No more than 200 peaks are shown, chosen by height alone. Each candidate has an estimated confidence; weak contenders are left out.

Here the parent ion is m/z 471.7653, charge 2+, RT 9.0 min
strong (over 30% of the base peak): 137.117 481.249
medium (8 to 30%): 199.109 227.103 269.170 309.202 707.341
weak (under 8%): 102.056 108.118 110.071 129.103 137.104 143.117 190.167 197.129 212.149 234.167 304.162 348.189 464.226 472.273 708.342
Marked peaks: 269.170: y(2) +NK[Label:13C(6)15N(2)], 481.249: y(4) +PD, 707.341: y(6) +PE, 137.117: y(1)-H2O, 464.226: y(4)-NH3, 102.056: imm E, 708.342: y(6) isotope
Call: K[Label:13C(6)15N(2)]VPEPDNK[Label:13C(6)15N(2)] (prob. 0.70); other (prob. 0.30)

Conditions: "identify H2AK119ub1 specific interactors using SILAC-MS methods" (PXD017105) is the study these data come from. Species: Homo sapiens. Sample conditions: strain: HEK293T; material: nuclear extract pull-down; extract: mononucleosome pull-down, in-gel digest; bait: H2AK119ub1 mononucleosome and unmodified H2A mononucleosome mixed. The digesting enzyme was trypsin. Instrument and fragmentation method: Q Exactive, HCD.